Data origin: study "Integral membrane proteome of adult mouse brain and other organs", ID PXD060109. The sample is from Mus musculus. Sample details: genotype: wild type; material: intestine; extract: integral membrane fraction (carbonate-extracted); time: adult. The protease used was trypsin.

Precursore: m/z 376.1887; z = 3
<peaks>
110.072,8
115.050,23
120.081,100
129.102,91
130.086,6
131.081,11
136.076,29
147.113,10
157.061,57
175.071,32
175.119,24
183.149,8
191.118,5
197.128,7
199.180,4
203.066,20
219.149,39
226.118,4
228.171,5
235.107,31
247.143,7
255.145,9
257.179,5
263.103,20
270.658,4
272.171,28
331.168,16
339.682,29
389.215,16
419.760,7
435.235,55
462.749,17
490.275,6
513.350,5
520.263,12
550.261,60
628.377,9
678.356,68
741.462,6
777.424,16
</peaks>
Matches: {"SDFVKDYPR": "confident"}
Mods: none
Bonds covered: 8 of 8
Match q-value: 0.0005
Measured neutral mass: 1125.544 Da
Fragment annotation:
| m/z | ion |
|---|---|
| 120.081 | immonium F |
| 136.076 | immonium Y |
| 175.071 | a2 |
| 175.119 | y1 |
| 203.066 | b2 |
| 219.149 | internal FV-CO |
| 228.171 | internal VK |
| 235.107 | internal DF-CO |
| 247.143 | internal FV |
| 255.145 | y2-NH3 |
| 263.103 | internal DF |
| 272.171 | y2 |
| 331.168 | y5-NH3²⁺ |
| 339.682 | y5²⁺ |
| 389.215 | y6²⁺ |
| 435.235 | y3 |
| 462.749 | y7²⁺ |
| 520.263 | y8²⁺ |
| 550.261 | y4 |
| 678.356 | y5 |
| 777.424 | y6 |